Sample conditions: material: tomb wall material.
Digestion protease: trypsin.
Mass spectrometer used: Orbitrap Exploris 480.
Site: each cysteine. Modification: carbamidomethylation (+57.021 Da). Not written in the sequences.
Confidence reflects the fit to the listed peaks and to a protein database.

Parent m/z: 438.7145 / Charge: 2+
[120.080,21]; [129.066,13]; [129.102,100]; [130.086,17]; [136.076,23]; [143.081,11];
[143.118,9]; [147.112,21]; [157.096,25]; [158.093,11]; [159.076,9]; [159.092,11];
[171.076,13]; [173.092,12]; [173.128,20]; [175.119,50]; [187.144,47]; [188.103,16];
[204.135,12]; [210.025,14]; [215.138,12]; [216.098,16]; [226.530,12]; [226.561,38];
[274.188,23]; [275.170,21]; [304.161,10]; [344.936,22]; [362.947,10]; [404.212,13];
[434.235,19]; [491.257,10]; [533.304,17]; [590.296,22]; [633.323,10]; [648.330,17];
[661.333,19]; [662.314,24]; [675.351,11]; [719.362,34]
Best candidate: NTAWQ[Deamidated]AGK
Confidence in the match: 99%
Competing matches: none
Modifications: deamidation on Q5
Calculated mass: 875.4137 Da
Mass error: +0.8 ppm
Cleavages seen: 6 of 7
Measured neutral mass: 875.414 Da
Order not fixed by the main ion series: N1-T2
Annotated peaks: 129.102 = y(1)-H2O; 130.086 = y(1)-NH3; 147.112 = y(1); 159.092 = imm. W; 188.103 = a(2); 204.135 = y(2); 216.098 = b(2); 275.170 = y(3); 404.212 = y(4); 590.296 = y(5); 661.333 = y(6)